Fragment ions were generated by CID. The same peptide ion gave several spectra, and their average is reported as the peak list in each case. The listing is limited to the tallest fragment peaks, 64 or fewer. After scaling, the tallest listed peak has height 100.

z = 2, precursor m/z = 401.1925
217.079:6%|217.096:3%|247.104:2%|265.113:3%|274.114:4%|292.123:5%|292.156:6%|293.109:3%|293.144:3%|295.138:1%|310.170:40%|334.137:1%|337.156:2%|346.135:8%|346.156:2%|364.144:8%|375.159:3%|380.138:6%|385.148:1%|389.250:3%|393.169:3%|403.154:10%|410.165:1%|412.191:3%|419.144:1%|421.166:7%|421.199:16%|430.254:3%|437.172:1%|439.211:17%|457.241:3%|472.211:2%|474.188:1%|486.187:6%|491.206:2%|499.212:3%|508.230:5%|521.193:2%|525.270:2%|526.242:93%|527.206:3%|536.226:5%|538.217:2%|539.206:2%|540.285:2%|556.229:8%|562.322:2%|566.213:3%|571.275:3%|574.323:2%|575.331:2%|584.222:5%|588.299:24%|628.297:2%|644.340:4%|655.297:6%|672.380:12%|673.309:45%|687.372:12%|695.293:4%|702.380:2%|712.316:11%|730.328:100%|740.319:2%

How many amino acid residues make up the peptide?
7 residues long.

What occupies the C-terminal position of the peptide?
K = lysine.

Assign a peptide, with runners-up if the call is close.
- AGFSEYK, probability 99%

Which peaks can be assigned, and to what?
  310.170 y2
  439.211 y3
  526.242 y4
  673.309 y5
  337.156 y5++
  730.328 y6
  292.156 y2-H2O
  293.144 y2-NH3
  421.199 y3-H2O
  508.230 y4-H2O
  655.297 y5-H2O
  712.316 y6-H2O
  474.188 b5-H2O
  217.079 int. SE
  265.113 int. EY-CO
  274.114 int. GFS-H2O
  292.123 int. GFS
  293.109 int. EY
  346.135 int. FSE-H2O
  364.144 int. FSE
  380.138 int. SEY
  421.166 int. GFSE
  527.206 int. FSEY